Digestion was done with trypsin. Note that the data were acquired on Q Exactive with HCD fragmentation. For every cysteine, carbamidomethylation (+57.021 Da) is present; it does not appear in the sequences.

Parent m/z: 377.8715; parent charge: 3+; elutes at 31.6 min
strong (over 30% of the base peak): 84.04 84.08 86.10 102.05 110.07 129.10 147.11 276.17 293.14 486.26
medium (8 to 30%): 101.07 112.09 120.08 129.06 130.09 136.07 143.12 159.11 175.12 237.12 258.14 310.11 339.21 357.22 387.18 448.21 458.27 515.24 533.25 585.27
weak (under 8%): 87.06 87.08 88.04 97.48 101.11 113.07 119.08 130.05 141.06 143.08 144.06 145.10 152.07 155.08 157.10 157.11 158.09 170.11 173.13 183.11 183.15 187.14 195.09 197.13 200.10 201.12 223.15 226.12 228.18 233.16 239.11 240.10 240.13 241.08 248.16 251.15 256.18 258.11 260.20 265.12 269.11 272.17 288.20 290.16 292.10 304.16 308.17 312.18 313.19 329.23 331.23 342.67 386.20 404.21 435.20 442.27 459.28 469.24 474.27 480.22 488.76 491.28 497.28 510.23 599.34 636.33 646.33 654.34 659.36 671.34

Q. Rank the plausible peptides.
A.
#1 RVTELEQEK	0.99

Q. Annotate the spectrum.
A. Imm-E-H2O (84.04); Imm-K-NH3 (84.08); Imm-L/I (86.10); Imm-Q (101.07); Imm-K (101.11); Imm-E (102.05); Imm-R-NH3 (112.09); b2-NH3++ (120.08); y1-H2O+ (129.10); y1-NH3+ (130.09); y1+ (147.11); b3-H2O++ (170.11); a2+ (228.18); b2+ (256.18); y2-H2O+ (258.14); a3+ (329.23); b3-H2O+ (339.21); b3+ (357.22); y3-H2O+ (386.20); y3-NH3+ (387.18); y3+ (404.21); a4+ (458.27); b4-NH3+ (469.24); b4+ (486.26); y4-H2O+ (515.24); y4+ (533.25); b5+ (599.34); y5+ (646.33)

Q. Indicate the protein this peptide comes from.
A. Unconventional myosin-Va (Myo5a, Q99104), residues 1161 to 1169.

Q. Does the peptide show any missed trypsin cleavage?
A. The count is 1, after R1.

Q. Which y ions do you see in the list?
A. y1, y3, y4 and y5.